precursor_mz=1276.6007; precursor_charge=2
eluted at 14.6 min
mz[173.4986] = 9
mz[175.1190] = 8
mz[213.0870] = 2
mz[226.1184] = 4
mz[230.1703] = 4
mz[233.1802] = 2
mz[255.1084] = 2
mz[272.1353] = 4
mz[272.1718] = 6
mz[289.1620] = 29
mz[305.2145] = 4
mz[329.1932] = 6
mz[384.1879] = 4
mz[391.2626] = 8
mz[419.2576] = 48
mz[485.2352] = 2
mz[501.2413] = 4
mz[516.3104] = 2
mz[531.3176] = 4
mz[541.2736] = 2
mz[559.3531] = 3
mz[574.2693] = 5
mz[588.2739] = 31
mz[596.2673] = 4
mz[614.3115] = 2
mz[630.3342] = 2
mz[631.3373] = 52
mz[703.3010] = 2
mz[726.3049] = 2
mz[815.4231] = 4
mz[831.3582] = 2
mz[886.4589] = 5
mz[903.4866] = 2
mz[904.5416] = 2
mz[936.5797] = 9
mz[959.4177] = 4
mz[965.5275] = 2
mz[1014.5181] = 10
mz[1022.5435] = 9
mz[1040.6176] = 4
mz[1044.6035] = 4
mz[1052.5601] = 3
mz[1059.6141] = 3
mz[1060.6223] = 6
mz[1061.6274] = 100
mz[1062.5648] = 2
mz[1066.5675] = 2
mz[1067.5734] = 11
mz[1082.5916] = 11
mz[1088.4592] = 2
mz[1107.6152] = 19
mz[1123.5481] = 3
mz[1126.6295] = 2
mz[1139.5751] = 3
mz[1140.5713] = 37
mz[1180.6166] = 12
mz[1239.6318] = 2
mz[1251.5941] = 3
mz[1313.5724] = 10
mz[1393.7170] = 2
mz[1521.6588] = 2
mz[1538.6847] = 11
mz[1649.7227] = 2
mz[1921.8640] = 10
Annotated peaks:
- 175.1190: y1+ +R
- 289.1620: y2+ +N
- 501.2413: y4+ +PD
- 588.2739: y5+ +S
- 703.3010: y6+ +D
- 831.3582: y7+ +Q
- 959.4177: y8+ +Q
- 1088.4592: y9+ +E
- 1313.5724: y11+ +PQ
- 1538.6847: y13+ +PQ
- 1921.8640: y17+
- 419.2576: b1+ +(+304.21)-N
- 516.3104: b2+ +P
- 631.3373: b3+ +D
- 815.4231: b5+ +PS
- 886.4589: b6+ +A
- 1014.5181: b7+ +Q
- 1239.6318: b9+ +PQ
- 272.1353: y2-NH3+
- 1521.6588: y13-NH3+
- 1649.7227: y14-NH3+
- 614.3115: b3-NH3+
- 391.2626: a1+
- 213.0870: internal PD
- 226.1184: internal QP
- 384.1879: internal PSAQ
- 596.2673: internal PDPSAQ
- 726.3049: internal PQEQQD
- 305.2145: whole tag
Call: (+304.21)-NPDPSAQPQPQEQQDSPDNR
Certainty: 0.99
Calculated monoisotopic mass: 2551.1860 Da
Matched intensity: 49%
Backbone bonds with an ion: 15 of 19
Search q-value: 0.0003
Protein match: Serpin family F member 2 (Serpinf2, A0A8I6AQI7)
Precursor neutral mass: 2551.187 Da
Order not fixed by the main ion series: P4-S5, P8-Q9, P10-Q11, P17-D18

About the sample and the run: The origin of the sample is Rattus norvegicus. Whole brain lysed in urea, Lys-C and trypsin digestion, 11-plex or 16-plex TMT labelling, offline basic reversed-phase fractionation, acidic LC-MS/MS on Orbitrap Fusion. Conditions of this sample: material: whole brain. Enzyme used for proteolysis: trypsin. Setup: Orbitrap Fusion, HCD.